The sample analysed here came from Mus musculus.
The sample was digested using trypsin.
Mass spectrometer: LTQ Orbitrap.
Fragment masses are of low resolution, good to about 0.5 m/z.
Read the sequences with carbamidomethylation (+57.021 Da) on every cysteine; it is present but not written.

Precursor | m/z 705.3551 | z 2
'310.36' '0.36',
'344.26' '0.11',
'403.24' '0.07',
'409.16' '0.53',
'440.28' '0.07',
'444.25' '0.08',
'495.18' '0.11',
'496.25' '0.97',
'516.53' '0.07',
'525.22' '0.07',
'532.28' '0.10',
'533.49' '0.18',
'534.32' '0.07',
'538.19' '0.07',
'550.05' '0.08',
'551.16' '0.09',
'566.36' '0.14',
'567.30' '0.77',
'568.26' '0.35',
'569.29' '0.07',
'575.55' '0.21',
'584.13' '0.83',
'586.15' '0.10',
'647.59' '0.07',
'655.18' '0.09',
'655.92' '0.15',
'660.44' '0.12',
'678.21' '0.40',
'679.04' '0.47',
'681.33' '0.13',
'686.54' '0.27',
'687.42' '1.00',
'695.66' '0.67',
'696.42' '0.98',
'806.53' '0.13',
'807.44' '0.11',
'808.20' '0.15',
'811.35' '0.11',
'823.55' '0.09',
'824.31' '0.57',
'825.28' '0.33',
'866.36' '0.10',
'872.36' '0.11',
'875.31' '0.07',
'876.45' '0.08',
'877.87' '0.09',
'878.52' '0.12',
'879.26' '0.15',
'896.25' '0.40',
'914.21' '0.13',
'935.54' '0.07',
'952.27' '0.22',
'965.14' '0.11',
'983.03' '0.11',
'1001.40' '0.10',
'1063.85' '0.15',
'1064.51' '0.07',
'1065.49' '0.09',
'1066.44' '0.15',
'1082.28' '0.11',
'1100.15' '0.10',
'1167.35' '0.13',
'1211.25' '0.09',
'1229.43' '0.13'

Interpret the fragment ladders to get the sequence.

At charge 2+, a precursor m/z of 705.3551 gives a neutral mass of 1408.696 Da.

Starting from water plus a proton (19.018), the y series reads from the C-terminus:
y2 310.36: +291.34 = a mass that would fit C(+57.02) + M, or K/Q + Y
y3 409.16: +98.80 = V
y4 496.25: +87.09 = S
y5 567.30: +71.05 = A
y7 824.31: +257.01 = a mass that would fit A + W, or C(+57.02) + P, or E + K/Q, or R + T
y8 952.27: +127.96 = K/Q
y9 1066.44: +114.17 = N
y10 1167.35: +100.91 = T
Gap from the last y ion to MH+: 242.35 = a mass that would fit E + L/I, or K/Q + N

b ions read from the N-terminal end; the starting point is a proton (1.007):
b? 344.26: +343.25 = a gap (residues unknown)
b? 586.15: +241.89 = a mass that would fit E + L/I, or K/Q + N
b? 914.21: +328.06 = a gap (residues unknown)
b? 1001.40: +87.19 = S
b? 1229.43: +228.03 = a mass that would fit D + L/I, or E + V, or M + P, or N + N
Between the last b ion and the whole peptide (MH+ - H2O): 162.26 = a gap (residues unknown)

The complement of y 310.36 lies 129.08 from b 1229.43: E

These steps get as far as {242.35}TN(K/Q){257.01}ASVE{162.26}, leaving the gaps open.

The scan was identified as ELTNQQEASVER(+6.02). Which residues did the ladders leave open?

242.35 = EL (calculated 242.127)
257.01 = QE (calculated 257.101)
162.26 = R(+6.02) (calculated 162.121)
Calculated mass 1408.689 Da; observed 1408.696 Da.

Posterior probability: 99%
Ion assignments: {"310.36": "y2", "344.26": "b3", "409.16": "y3", "440.28": "b4-18", "496.25": "y4", "550.05": "y5-17", "567.30": "y5", "568.26": "y5 iso1", "584.13": "y10(2+)", "586.15": "b5", "824.31": "y7", "825.28": "y7 iso1", "914.21": "b8", "935.54": "y8-17", "952.27": "y8", "1001.40": "b9", "1066.44": "y9", "1167.35": "y10", "1229.43": "b11"}